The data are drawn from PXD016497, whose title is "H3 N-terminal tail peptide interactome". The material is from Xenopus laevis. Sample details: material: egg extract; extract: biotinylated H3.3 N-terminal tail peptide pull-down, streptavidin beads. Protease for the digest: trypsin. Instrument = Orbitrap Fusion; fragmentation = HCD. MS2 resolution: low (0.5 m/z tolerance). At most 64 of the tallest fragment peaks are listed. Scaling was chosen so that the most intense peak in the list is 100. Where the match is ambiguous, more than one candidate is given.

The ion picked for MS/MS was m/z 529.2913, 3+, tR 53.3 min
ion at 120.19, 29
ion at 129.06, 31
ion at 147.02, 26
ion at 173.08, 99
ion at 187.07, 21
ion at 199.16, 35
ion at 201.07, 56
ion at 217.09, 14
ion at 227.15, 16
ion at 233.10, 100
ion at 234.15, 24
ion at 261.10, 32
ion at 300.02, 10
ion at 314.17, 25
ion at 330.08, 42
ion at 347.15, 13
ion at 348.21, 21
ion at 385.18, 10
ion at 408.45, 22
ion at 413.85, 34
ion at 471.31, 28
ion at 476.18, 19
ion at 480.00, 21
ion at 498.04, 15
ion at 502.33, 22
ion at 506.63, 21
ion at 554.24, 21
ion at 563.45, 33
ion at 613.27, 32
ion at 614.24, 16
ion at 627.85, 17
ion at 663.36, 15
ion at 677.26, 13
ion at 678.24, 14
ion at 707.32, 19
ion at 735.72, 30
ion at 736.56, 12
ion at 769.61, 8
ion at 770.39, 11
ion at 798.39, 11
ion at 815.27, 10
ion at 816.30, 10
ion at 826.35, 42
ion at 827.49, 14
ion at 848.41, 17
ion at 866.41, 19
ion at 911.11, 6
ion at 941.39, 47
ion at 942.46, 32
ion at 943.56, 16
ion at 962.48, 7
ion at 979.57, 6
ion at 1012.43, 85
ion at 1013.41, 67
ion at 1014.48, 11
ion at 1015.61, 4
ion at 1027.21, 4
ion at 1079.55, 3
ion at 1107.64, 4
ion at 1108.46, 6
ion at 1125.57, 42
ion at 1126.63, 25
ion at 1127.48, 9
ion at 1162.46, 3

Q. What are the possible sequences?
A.
#1 IFSIIADGGVHESIK [0.99]

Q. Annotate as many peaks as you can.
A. y1-H2O at 129.06, y1 at 147.02, a2 at 233.10, b2 at 261.10, b3-H2O at 330.08, y3 at 347.15, b3 at 348.21, y7++ at 385.18, y8++ at 413.85, y9++ at 471.31, y4 at 476.18, y10++ at 506.63, y11-H2O++ at 554.24, y11++ at 563.45, y5 at 613.27, y5 isotope at 614.24, y13++ at 663.36, y8 at 826.35, y8 isotope at 827.49, y9 at 941.39, y9 isotope at 942.46, y10 at 1012.43, y10 isotope at 1013.41, y11-H2O at 1107.64, y11-NH3 at 1108.46, y11 at 1125.57, y11 isotope at 1126.63

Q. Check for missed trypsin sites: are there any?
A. None were missed.

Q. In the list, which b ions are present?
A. b2 and b3.

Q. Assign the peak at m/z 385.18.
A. The signal at m/z 385.18 corresponds to y7++, namely the last 7 residues (GVHESIK), charge 2+.

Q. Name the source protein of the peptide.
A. Importin-5 (kap beta 3, Q7ZTI8), residues 1048 to 1062 (shared; other genes: 2).